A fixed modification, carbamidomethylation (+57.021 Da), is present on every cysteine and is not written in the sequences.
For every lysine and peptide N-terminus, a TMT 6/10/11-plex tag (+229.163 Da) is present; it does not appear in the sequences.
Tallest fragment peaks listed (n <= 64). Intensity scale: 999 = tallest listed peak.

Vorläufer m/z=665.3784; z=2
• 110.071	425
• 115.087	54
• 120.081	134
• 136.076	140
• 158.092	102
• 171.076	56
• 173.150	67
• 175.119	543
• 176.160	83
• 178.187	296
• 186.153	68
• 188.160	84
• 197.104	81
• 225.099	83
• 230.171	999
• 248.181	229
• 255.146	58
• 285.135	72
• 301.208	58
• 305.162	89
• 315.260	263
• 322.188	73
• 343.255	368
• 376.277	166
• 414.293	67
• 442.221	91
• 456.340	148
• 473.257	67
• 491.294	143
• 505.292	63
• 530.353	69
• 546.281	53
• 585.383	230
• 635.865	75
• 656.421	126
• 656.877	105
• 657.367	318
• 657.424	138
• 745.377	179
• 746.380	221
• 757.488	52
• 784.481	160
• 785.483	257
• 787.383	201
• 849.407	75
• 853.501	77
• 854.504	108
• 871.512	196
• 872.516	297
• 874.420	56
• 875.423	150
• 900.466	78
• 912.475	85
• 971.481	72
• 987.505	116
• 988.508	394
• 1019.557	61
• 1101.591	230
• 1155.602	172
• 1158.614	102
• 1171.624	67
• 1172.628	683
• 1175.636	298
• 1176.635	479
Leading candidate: LLEAQSHFR
Estimated confidence: almost certain
Other candidates: nothing close
Modifications: only the fixed ones
Molecular formula: C57[13C]4H97N16[15N]O16
Calculated monoisotopic mass: 1328.7404 Da
Mass error: +1.4 ppm
Intensity explained: 40%
Protein: Spectrin alpha chain, non-erythrocytic 1 (SPTAN1, Q13813)
Location: 2079-2087
Protein's organism: Homo sapiens
Measured neutral mass: 1328.742 Da
Order not shown by the fragments: none
Ion assignments: 110.071: H immonium; 120.081: F immonium; 158.092: y1-NH3; 175.119: y1; 230.171: tag ion; 305.162: y2-NH3; 315.260: a1; 322.188: y2; 343.255: b1; 442.221: y3-NH3; 456.340: b2; 546.281: y4; 585.383: b3; 656.421: b4; 745.377: y6; 784.481: b5; 853.501: b6-H2O; 871.512: b6; 874.420: y7; 987.505: y8

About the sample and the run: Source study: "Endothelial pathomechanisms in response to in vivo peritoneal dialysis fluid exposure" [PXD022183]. The biological source of the sample is Homo sapiens. Micro-dissected arteriolar rings lysed in urea/thiourea/CHAPS buffer, FASP tryptic digestion, TMT 10-plex labelling, pooled, high-pH reverse-phase offline fractionation, low-pH nano-LC-MS/MS with data-dependent top-15 HCD on Orbitrap. Digested with trypsin. Instrument: Q Exactive (fragmentation by HCD).